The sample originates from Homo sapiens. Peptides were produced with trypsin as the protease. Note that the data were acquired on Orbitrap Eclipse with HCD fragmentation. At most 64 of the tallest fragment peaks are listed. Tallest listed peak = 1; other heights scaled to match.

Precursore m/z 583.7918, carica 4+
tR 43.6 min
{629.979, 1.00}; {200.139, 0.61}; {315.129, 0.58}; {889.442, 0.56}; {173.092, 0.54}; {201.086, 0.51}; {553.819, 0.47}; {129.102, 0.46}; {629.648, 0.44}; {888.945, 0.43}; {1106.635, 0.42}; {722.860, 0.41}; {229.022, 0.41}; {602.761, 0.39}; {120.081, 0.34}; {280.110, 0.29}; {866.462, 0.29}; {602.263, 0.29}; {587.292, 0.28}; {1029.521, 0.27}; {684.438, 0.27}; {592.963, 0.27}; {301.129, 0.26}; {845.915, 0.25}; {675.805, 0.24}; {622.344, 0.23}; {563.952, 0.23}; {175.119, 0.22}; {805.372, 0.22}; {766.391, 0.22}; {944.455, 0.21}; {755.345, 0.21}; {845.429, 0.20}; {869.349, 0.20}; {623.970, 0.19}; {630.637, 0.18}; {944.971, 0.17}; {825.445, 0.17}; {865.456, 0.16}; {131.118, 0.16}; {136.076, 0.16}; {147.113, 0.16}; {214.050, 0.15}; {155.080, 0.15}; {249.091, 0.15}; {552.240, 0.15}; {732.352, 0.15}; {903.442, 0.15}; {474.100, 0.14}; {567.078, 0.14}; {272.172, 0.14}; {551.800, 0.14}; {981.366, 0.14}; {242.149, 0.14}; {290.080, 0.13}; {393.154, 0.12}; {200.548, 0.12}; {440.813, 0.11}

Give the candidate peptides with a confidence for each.
AENIQSGTC[Carbamidomethyl]QHPTSHVSLLPR
Estimated confidence: 99%
Close rivals: -

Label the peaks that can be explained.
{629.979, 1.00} ?; {200.139, 0.61} ?; {315.129, 0.58} b3; {889.442, 0.56} y16 2+ M+1; {173.092, 0.54} a2; {201.086, 0.51} b2; {553.819, 0.47} y10 2+; {129.102, 0.46} ?; {629.648, 0.44} ?; {888.945, 0.43} y16 2+; {1106.635, 0.42} y10; {722.860, 0.41} ?; {229.022, 0.41} ?; {602.761, 0.39} ?; {120.081, 0.34} ?; {280.110, 0.29} ?; {866.462, 0.29} ?; {602.263, 0.29} ?; {587.292, 0.28} ?; {1029.521, 0.27} ?; {684.438, 0.27} y6; {592.963, 0.27} y16 3+; {301.129, 0.26} ?; {845.915, 0.25} ?; {675.805, 0.24} ?; {622.344, 0.23} y11 2+; {563.952, 0.23} y15 3+; {175.119, 0.22} y1; {805.372, 0.22} ?; {766.391, 0.22} y13 2+; {944.455, 0.21} y17-NH3 2+; {755.345, 0.21} ?; {845.429, 0.20} y15 2+; {869.349, 0.20} ?; {623.970, 0.19} ?; {630.637, 0.18} ?; {944.971, 0.17} ?; {825.445, 0.17} ?; {865.456, 0.16} ?; {131.118, 0.16} ?; {136.076, 0.16} ?; {147.113, 0.16} ?; {214.050, 0.15} ?; {155.080, 0.15} ?; {249.091, 0.15} ?; {552.240, 0.15} ?; {732.352, 0.15} ?; {903.442, 0.15} ?; {474.100, 0.14} ?; {567.078, 0.14} ?; {272.172, 0.14} y2; {551.800, 0.14} ?; {981.366, 0.14} ?; {242.149, 0.14} ?; {290.080, 0.13} ?; {393.154, 0.12} ?; {200.548, 0.12} ?; {440.813, 0.11} ?

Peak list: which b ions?
b2 and b3.